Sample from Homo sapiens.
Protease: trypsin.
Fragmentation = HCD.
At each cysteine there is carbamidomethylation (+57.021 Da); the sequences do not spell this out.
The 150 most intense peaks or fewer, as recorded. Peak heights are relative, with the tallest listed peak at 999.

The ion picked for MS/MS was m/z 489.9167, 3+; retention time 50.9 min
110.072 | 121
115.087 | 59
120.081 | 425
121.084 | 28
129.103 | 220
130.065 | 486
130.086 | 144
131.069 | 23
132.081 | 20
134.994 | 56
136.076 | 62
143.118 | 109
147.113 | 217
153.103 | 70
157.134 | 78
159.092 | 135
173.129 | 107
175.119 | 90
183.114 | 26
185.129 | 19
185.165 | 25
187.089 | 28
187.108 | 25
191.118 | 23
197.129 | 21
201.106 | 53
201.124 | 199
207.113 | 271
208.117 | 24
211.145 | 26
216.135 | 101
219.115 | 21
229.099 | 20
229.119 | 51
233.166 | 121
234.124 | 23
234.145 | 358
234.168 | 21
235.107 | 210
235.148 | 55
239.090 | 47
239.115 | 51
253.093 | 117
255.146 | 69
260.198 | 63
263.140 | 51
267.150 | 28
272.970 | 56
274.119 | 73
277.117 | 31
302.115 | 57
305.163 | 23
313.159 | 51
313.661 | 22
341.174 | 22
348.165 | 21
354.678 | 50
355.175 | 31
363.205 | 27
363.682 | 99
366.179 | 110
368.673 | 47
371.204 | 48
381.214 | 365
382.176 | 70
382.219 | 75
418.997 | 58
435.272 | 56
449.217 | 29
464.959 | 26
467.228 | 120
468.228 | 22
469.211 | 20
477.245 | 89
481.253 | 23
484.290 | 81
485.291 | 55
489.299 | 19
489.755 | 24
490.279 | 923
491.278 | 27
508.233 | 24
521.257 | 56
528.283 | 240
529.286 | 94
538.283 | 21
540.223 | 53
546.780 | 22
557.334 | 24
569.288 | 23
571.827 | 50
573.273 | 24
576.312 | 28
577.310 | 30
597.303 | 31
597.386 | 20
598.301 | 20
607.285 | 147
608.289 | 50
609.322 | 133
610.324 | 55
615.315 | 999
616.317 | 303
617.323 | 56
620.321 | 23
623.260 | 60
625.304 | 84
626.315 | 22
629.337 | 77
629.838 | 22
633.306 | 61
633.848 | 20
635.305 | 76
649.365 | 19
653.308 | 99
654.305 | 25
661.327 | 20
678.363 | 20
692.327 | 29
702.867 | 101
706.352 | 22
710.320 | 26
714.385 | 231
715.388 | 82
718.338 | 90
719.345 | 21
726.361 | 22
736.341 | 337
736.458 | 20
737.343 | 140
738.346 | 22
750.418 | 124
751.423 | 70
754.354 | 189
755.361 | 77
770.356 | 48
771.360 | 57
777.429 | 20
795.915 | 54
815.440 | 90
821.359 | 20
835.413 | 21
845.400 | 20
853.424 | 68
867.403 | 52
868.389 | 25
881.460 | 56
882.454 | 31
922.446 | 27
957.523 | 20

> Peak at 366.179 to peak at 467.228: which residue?
The match is threonine (T): gap 101.049, residue mass 101.048.

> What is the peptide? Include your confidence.
LDHTWTVSFFSK
Probability: 0.99

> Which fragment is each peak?
615.315 -> y5, 120.081 -> immonium F, 381.214 -> y3, 234.145 -> y2, 736.341 -> b6-H2O, 616.317 -> y5 isotope, 207.113 -> int SF-CO, 528.283 -> y4, 714.385 -> y6, 129.103 -> y1-H2O, 147.113 -> y1, 235.107 -> int SF, 201.124 -> a2, 754.354 -> b6, 130.086 -> y1-NH3, 737.343 -> b6-H2O isotope, 159.092 -> immonium W, 110.072 -> immonium H, 467.228 -> b4, 253.093 -> int DH, 366.179 -> b3, 216.135 -> y2-H2O, 653.308 -> b5, 529.286 -> y4 isotope, 815.440 -> y7, 715.388 -> y6 isotope, 755.361 -> b6 isotope, 382.219 -> y3 isotope, 382.176 -> int SFF, 853.424 -> b7, 617.323 -> y5 2nd isotope, 235.148 -> y2 isotope, 540.223 -> int DHTW, 229.119 -> b2, 239.115 -> int HT, 368.673 -> b6-H2O++, 597.303 -> y5-H2O, 449.217 -> b4-H2O, 121.084 -> immonium F isotope, 363.205 -> y3-H2O, 922.446 -> b8-H2O, 654.305 -> b5 isotope, 187.108 -> int VS, 208.117 -> int SF-CO isotope, 468.228 -> b4 isotope, 726.361 -> a6, 738.346 -> b6-H2O 2nd isotope, 348.165 -> b3-H2O, 835.413 -> b7-H2O, 469.211 -> int SFFS, 598.301 -> y5-H2O isotope

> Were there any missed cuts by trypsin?
Count: 0.